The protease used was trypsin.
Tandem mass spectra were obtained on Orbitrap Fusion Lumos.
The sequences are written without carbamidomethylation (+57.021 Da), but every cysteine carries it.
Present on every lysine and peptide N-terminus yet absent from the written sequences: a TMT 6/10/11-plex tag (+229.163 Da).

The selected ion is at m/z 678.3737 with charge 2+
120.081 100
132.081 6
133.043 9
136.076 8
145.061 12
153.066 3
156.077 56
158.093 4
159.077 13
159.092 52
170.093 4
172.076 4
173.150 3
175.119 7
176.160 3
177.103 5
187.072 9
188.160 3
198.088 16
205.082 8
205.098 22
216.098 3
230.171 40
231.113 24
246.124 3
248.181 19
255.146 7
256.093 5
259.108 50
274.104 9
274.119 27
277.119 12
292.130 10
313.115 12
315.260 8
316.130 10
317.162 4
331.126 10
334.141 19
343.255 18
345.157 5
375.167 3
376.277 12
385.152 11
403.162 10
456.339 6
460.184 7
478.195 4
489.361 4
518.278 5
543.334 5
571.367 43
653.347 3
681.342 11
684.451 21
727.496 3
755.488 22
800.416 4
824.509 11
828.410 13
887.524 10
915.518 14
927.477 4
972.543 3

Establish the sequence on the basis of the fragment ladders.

The precursor ion at m/z 678.3737 carries charge 2+, so its neutral mass is 1354.733 Da.

b series, read from the N-terminus, beginning at a proton (1.007):
b1 343.255: +342.248 = L/I with the terminal +229.16
b2 456.339: +113.084 = L/I
b3 571.367: +115.028 = D
b4 684.451: +113.084 = L/I
b5 755.488: +71.037 = A
b6 915.518: +160.030 = C(+57.02)
Step from the final b ion to the whole peptide (MH+ - H2O): 422.21 = an open gap

The steps fix LLDLAC<422.21>, where a mass stands for residues that they leave open. Read L as L or I.

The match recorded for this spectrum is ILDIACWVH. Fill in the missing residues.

422.21 = WVH (calculated 422.207)
Peptide mass: 1354.727 Da (calculated).

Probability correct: 99%
Peaks accounted for: 156.077: y1+; 255.146: y2+; 343.255: b1+; 456.339: b2+; 571.367: b3+; 684.451: b4+; 755.488: b5+; 915.518: b6+; 315.260: a1+; 727.496: a5+; 887.524: a6+; 345.157: internal IAC; 460.184: internal DIAC; 133.043: imm(C(cam)); 159.092: imm(W); 230.171: tag ion